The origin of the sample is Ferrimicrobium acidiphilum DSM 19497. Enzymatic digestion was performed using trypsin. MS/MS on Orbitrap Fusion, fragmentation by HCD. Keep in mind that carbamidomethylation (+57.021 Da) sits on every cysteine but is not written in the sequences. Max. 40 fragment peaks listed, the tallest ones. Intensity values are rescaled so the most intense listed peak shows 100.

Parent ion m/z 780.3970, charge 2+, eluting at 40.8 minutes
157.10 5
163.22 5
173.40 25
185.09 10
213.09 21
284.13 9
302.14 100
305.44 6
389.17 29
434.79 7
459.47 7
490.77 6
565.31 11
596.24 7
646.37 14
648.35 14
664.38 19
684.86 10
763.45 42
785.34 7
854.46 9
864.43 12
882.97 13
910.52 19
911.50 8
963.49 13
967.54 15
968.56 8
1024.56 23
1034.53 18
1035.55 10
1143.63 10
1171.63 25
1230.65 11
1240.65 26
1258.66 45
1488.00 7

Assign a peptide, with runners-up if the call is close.
IGAVHSVVFGGFSPDA
Reliability: 99%

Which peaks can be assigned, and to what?
  157.10 int SP-CO
  185.09 int SP
  213.09 int PD
  284.13 y3-H2O+
  302.14 y3+
  389.17 y4+
  565.31 b6+
  646.37 b7-H2O+
  664.38 b7+
  763.45 b8+
  910.52 b9+
  967.54 b10+
  1024.56 b11+
  1143.63 a12+
  1171.63 b12+
  1240.65 b13-H2O+
  1258.66 b13+